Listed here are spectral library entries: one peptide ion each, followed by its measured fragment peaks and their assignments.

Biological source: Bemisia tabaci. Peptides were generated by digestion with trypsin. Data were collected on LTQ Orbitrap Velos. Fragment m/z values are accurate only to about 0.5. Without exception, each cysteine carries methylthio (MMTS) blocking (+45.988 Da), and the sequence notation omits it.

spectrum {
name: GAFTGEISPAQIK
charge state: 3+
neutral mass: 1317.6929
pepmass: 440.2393
#Product m/z|Abund|Ion
199.13|10|
227.16|6|
278.90|30|y_5²⁺
322.45|10|y_6²⁺
326.26|11|
334.44|8|
359.43|6|
365.61|8|
373.41|11|b_8-H2O²⁺
377.38|5|b_4
382.47|24|b_8²⁺
395.55|6|
397.73|7|
408.40|5|
409.60|11|
411.52|6|
412.43|10|
415.59|5|
416.66|15|
418.54|6|
421.54|11|
422.39|26|
423.47|12|
424.74|10|
425.58|7|
427.68|12|
428.49|9|
430.18|21|
431.06|42|b_9²⁺
432.05|22|
433.31|15|
446.42|5|
451.24|8|
464.57|6|
471.97|6|y_9²⁺
481.38|6|
488.07|17|
508.25|8|
510.39|5|
515.31|7|
522.32|9|y_10²⁺
540.12|11|
543.72|24|
545.32|11|
546.83|100|
551.91|5|
552.98|6|
556.28|34|y_5
558.42|13|
559.36|7|
563.23|6|b_6
585.34|6|
586.47|9|
595.83|26|y_11²⁺
602.38|5|
603.47|13|
608.65|7|
609.44|5|
632.48|8|
643.33|9|y_6
653.28|11|
658.38|8|
676.19|11|b_7
763.29|9|b_8
}
Posterior probability: 0.98

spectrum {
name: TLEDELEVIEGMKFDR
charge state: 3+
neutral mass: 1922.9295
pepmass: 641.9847
#Product m/z|Abund|Ion
187.20|3|a_2
215.10|2|b_2
441.72|1|
547.91|2|
570.40|1|
608.57|2|y_15³⁺
612.43|4|y_10²⁺
669.04|5|y_11²⁺
733.55|4|y_12²⁺
791.07|20|y_13²⁺
791.88|4|
798.74|2|
846.59|6|y_14-H2O²⁺
847.48|1|
855.58|100|y_14²⁺
856.32|20|
911.79|1|
}
Posterior probability: 0.99

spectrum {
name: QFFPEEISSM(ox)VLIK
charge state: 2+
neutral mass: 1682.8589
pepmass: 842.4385
#Product m/z|Abund|Ion
276.24|3|
356.36|7|
360.58|2|
373.41|2|
384.58|2|
397.36|5|
406.41|3|
415.36|7|
423.37|12|b_3
424.51|3|b_3 iso1
425.36|6|
443.30|16|
469.35|2|
514.41|2|
542.27|2|
556.24|9|
619.38|2|y_5
622.56|3|
631.48|38|y_11²⁺
632.28|4|
656.41|4|
657.43|2|
696.49|2|
705.07|19|y_12²⁺
706.33|7|y_6
743.32|5|
744.35|3|
761.38|6|b_6-NH3
762.41|2|b_6-NH3 iso1
769.30|2|
778.34|2|
793.40|19|y_7
794.44|4|y_7 iso1
795.40|3|
801.64|11|
802.55|4|
810.53|4|
820.83|2|
824.44|7|
825.45|17|
830.58|4|
833.61|100|prec-H2O²⁺
834.39|11|
874.34|4|b_7-NH3
891.36|3|b_7
906.40|8|y_8
907.43|2|y_8 iso1
924.45|2|
935.33|2|
994.21|2|
997.79|2|
1028.50|3|
1035.41|6|y_9
1036.48|4|y_9 iso1
1115.44|2|
1261.49|35|y_11
1262.51|23|y_11 iso1
1263.51|2|
1294.36|2|b_11-NH3
1407.35|2|
1408.54|9|y_12
1409.58|7|y_12 iso1
1520.68|2|b_13-NH3
1537.52|3|
}
Posterior probability: 0.99